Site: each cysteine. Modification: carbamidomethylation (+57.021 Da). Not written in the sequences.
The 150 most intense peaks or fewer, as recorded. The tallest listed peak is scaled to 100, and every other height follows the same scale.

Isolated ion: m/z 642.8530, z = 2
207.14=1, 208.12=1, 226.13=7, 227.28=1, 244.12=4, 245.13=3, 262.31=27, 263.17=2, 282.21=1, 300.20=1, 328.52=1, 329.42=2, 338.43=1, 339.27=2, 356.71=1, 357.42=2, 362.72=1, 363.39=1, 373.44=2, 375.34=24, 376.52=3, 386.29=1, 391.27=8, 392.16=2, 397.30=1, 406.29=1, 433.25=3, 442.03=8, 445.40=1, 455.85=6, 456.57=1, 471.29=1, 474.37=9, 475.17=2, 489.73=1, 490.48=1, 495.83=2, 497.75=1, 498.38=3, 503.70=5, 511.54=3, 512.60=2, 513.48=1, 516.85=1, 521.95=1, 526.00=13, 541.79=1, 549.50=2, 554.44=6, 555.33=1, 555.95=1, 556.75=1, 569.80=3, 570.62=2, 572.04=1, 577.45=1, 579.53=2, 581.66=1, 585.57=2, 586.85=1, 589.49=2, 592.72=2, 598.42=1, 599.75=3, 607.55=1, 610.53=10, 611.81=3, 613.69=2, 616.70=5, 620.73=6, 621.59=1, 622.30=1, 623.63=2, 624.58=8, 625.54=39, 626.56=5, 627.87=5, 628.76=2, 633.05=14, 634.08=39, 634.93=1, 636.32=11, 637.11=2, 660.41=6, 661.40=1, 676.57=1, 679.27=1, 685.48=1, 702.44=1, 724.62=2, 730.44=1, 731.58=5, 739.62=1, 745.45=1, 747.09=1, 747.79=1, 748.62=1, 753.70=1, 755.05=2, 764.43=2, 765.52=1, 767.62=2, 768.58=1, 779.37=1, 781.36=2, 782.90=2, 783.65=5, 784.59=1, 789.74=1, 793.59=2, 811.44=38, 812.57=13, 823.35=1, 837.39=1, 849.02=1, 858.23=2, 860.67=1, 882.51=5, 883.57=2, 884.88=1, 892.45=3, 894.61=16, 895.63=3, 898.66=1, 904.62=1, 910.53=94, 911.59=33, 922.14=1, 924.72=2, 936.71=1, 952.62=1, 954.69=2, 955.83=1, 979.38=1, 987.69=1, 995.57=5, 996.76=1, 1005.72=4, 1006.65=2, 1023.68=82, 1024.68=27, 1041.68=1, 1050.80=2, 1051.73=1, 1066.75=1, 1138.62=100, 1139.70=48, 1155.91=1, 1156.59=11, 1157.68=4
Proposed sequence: SFKYVWVLDK
Probability: 99%
Calculated monoisotopic mass: 1283.6914 Da; Cleavages seen: 6 of 9; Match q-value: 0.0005; Observed mass: 1283.691 Da; Order not shown by the fragments: S1-F2, K3-V5
Fragment assignments:
y2-18: 244.12
y2: 262.31
y3: 375.34
y3 M+1: 376.52
y4: 474.37
y4 M+1: 475.17
a4: 498.38
y8^2+: 526.00
b5: 625.54
b5 M+1: 626.56
precursor-18^2+: 634.08
y5: 660.41
y5 M+1: 661.40
b6: 811.44
b6 M+1: 812.57
a7: 882.51
b7-18: 892.45
b7: 910.53
b7 M+1: 911.59
b8-18: 1005.72
b8: 1023.68
b8 M+1: 1024.68
b9: 1138.62
b9 M+1: 1139.70

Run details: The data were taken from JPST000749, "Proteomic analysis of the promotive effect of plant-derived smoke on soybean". Sample details: organism: Glycine max (soybean). The proteins were cleaved with trypsin. These spectra were measured on LTQ Orbitrap. Expect fragment mass errors of up to 0.5 m/z.